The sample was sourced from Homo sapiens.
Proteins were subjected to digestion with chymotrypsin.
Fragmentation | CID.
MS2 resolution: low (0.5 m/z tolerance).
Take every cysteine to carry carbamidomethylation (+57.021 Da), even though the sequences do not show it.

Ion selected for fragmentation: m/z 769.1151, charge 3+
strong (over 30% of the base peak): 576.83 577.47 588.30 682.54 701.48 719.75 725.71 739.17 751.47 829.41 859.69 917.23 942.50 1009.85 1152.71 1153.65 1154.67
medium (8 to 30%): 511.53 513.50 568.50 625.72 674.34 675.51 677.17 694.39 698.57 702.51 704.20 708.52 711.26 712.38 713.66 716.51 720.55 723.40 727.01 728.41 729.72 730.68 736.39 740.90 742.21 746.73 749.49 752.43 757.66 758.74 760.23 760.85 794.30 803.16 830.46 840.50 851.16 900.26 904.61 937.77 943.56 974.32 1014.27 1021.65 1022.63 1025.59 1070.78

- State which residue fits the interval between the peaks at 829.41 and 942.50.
  The match is leucine or isoleucine (L/I): gap 113.09, residue mass 113.08.

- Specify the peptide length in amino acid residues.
  21 amino acid residues.

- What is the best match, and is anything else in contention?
  KIIAATIENAQPILQIDNARL
Estimated confidence: 99%

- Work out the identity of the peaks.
  588.30 y5, 701.48 y6, 829.41 y7, 942.50 y8, 1152.71 y10, 576.83 y10++, 840.50 b8, 1025.59 b10, 513.50 b10++, 1153.65 b11, 577.47 b11++, 682.54 b13++, 739.17 b14++, 803.16 b15++, 859.69 b16++, 917.23 b17++, 974.32 b18++, 1009.85 b19++, 725.71 b20+++, 702.51 y6 iso1, 830.46 y7 iso1, 943.56 y8 iso1, 1154.67 b11 iso1

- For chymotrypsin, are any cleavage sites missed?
  Yes, 1; the enzyme did not cut after L14.

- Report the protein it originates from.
  Keratin, type I cytoskeletal 16 (KRT16, P08779), residues 177 to 197.

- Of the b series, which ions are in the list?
  b8, b10, b11, b13, b14, b15, b16, b17, b18, b19 and b20.